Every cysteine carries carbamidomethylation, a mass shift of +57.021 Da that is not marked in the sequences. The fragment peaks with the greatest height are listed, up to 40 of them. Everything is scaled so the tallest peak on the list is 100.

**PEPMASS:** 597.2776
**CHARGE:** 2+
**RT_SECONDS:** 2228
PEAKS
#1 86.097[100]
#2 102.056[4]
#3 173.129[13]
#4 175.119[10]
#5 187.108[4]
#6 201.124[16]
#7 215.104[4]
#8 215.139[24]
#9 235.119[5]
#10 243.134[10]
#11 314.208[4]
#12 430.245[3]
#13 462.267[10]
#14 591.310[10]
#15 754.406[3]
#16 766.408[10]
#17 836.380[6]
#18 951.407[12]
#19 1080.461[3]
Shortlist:
* IEDNMESISR (99%)
Mods: none; Molecular formula: C47H80N14O20S; Monoisotopic mass: 1192.5394 Da; Error: +1.0 ppm; Intensity explained: 80%; Bonds covered: 5 of 9; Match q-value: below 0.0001; Measured neutral mass: 1192.541 Da
Ions assigned:
m/z 86.097: immonium L/I
m/z 215.139: a2
m/z 201.124: internal SI
m/z 173.129: internal SI-CO
m/z 175.119: y1
m/z 462.267: y4
m/z 591.310: y5
m/z 243.134: b2
m/z 102.056: immonium E
m/z 1080.461: y9

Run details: Species: Microbacterium sp. LEw-1055. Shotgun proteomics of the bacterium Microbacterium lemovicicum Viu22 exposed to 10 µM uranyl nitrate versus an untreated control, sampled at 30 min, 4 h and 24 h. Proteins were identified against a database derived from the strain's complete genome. Recorded for this sample: strain: Viu22. Enzyme: trypsin. Note that the instrument was Q Exactive HF.